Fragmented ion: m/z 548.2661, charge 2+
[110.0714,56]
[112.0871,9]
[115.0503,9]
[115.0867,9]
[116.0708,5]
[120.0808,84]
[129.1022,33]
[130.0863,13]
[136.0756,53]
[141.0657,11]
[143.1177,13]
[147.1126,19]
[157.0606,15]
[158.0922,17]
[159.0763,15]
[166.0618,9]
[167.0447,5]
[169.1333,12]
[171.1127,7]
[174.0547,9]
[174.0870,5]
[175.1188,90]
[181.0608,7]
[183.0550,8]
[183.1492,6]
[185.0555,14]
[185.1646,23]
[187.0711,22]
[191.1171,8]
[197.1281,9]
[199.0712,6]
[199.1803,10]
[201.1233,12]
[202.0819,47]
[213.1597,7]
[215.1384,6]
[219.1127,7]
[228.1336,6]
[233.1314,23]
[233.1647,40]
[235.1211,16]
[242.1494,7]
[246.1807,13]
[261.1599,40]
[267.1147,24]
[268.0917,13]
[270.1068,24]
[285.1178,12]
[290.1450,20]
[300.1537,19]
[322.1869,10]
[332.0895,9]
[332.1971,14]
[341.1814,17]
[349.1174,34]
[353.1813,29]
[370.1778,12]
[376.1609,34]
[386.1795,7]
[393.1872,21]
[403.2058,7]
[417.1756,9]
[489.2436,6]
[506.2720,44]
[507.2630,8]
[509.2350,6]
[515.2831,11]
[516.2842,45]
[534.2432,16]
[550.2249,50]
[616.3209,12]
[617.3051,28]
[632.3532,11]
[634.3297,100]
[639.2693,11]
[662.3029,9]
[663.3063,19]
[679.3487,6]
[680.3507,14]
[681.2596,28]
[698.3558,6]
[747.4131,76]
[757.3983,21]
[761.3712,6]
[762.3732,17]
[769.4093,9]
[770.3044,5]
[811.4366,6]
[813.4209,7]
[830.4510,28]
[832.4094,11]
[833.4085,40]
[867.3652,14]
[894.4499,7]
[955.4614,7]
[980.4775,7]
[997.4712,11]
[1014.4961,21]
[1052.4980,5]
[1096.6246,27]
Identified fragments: 175.1188 = y1 +R, 393.1872 = y2 +W(+31.99), 506.2720 = y3 +L, 634.3297 = y4 +Q, 747.4131 = y5 +I, 894.4499 = y6 +M(+15.99), 202.0819 = b2 +SN, 349.1174 = b3 +M(+15.99), 158.0922 = y1-NH3, 376.1609 = y2-NH3, 489.2436 = y3-NH3, 616.3209 = y4-H2O, 617.3051 = y4-NH3, 830.4510 = y6-CH4SO, 185.0555 = b2-NH3, 285.1178 = b3-CH4SO, 332.0895 = b3-NH3, 174.0870 = a2, 112.0871 = imm R-NH3
Proposed peptides:
1) SNM(+15.99)IQLW(+31.99)R (strong)
PTMs: oxidation on M3 and dioxidation on W7
Formula: C46H74N14O15S
Monoisotopic mass: 1094.5179 Da
Precursor mass error: -0.2 ppm
Intensity explained: 31%
Bond coverage: 6 of 7
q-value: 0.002
Order taken from the database: S1-N2

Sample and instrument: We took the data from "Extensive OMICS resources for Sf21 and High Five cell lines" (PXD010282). Species listed for the study: Spodoptera frugiperda and Trichoplusia ni. Conditions of this sample: strain: Sf21; material: cells; extract: tryptic peptides, high pH reversed-phase prefractionated; method: MaxQuant Andromeda peak list, HCD FTMS. The protease used was trypsin. Charge deconvolution was applied to those fragments whose charge was readable.